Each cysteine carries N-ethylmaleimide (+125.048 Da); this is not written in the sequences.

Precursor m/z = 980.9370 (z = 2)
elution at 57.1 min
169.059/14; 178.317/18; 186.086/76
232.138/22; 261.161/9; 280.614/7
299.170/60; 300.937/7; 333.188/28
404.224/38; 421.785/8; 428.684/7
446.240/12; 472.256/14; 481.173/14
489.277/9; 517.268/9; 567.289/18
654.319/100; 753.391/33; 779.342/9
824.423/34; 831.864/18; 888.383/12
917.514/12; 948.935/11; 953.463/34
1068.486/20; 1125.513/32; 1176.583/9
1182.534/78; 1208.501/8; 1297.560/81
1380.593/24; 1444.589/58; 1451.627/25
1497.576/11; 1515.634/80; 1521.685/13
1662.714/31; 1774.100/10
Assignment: GQLFAM(ox)DGGDEAVSYATGR - near certain
Modified residues: oxidation on M6 | Precursor error: -1.9 ppm | Intensity explained: 90% | Cleavages seen: 16 of 18 | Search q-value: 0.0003 | Neutral mass: 1959.859 Da
Identified fragments: [(232.138, "y2+"), (333.188, "y3+"), (404.224, "y4+"), (567.289, "y5+"), (654.319, "y6+"), (753.391, "y7+"), (824.423, "y8+"), (953.463, "y9+"), (1068.486, "y10+"), (1125.513, "y11+"), (1182.534, "y12+"), (1297.560, "y13+"), (1444.589, "y14+"), (1515.634, "y15+"), (1662.714, "y16+"), (831.864, "y16++"), (888.383, "y17++"), (186.086, "b2+"), (299.170, "b3+"), (446.240, "b4+"), (517.268, "b5+"), (779.342, "b7+"), (1208.501, "b12+"), (1380.593, "y14-CH4SO+"), (1451.627, "y15-CH4SO+"), (169.059, "b2-NH3+"), (489.277, "a5+"), (948.935, "p-CH4SO++"), (261.161, "int LF"), (481.173, "int FAM(ox)D")]

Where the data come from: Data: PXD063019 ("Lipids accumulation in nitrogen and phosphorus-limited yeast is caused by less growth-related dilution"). Organisms in this study: Yarrowia lipolytica and Rhodotorula toruloides. Recorded for this sample: strain: IFO0880; material: cells; method: label-free data-dependent acquisition, Orbitrap Fusion Lumos. Digestion: trypsin. For these spectra the fragmentation method was HCD.